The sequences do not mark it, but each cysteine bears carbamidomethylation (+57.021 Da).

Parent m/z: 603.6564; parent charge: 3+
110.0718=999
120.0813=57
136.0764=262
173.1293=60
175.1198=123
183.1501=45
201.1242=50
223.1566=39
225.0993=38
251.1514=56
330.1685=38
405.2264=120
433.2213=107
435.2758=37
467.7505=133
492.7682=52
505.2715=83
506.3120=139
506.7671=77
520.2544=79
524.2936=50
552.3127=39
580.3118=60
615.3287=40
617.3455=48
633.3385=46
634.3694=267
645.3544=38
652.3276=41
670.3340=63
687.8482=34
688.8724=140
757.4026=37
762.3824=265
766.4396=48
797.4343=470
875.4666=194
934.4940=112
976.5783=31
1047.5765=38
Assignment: [Gln->pyro-Glu]-QALHSLELHYQAFLR (99%)
Formula: C84H125N23O22 | Theoretical neutral mass: 1807.9370 Da | Precursor mass error: +5.8 ppm | Explained intensity: 93% | Cleavages seen: 11 of 14 | Source protein: Plectin (PLEC, Q15149) | Residues: 1061-1075 | Species: Homo sapiens | Precursor neutral mass: 1807.947 Da
Ion assignments:
110.0718	imm(H)
120.0813	imm(F)
136.0764	imm(Y)
173.1293	int(SL-CO)
175.1198	y1
201.1242	int(SL)
223.1566	int(LH-CO)
225.0993	int(HS)
251.1514	int(LH)
330.1685	int(SLE)
405.2264	a4
433.2213	b4
435.2758	y3
467.7505	y7 2+
505.2715	y12 3+
506.3120	y4
506.7671	b9 2+
520.2544	b5
524.2936	y8 2+
615.3287	b6-H2O
617.3455	y5-NH3
633.3385	b6
634.3694	y5
645.3544	y10 2+
652.3276	b11 2+
687.8482	b12 2+
688.8724	y11 2+
757.4026	y12 2+
762.3824	b7
797.4343	y6
875.4666	b8
934.4940	y7
1047.5765	y8

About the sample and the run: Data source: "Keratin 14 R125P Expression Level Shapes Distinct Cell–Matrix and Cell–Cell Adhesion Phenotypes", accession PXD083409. The sample derives from Homo sapiens. Conditions of this sample: material: integrin adhesion complexes from keratinocytes; time: 72 h culture; extract: DTBP-crosslinked integrin adhesion complex isolation, in-gel trypsin digestion. The proteins underwent trypsin digestion. Mass spectrometer: Q Exactive HF.